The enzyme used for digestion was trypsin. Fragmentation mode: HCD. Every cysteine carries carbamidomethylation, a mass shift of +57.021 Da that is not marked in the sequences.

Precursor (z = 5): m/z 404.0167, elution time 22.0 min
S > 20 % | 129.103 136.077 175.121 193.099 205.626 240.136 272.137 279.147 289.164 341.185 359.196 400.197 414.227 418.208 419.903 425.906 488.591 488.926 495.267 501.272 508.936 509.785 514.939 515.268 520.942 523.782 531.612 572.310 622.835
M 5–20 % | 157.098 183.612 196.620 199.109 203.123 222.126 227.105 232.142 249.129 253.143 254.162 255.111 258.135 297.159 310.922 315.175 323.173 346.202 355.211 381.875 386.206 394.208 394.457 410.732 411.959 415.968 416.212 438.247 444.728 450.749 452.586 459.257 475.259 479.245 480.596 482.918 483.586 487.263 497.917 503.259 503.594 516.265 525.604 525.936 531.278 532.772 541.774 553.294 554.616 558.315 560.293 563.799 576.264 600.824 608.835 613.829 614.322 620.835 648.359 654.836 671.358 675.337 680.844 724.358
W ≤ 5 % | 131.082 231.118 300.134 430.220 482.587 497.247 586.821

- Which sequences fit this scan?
  1) EKTPPRPQGQRPEPENR	high

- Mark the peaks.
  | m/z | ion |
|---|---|
| 175.12 | y1+ |
| 240.14 | b2-H2O+ |
| 249.13 | y4-H2O++ |
| 258.14 | y4++ |
| 272.14 | y2-NH3+ |
| 289.16 | y2+ |
| 341.19 | b3-H2O+ |
| 346.20 | b6-H2O++ |
| 359.20 | b3+ |
| 400.20 | y3-H2O+ |
| 418.21 | y3+ |
| 425.91 | b11+++ |
| 487.26 | b9-H2O++ |
| 488.59 | y12+++ |
| 488.93 | y12+++ isotope |
| 497.25 | y4-H2O+ |
| 501.27 | b13+++ |
| 520.94 | y13+++ |
| 532.77 | y9-H2O++ |
| 541.77 | y9++ |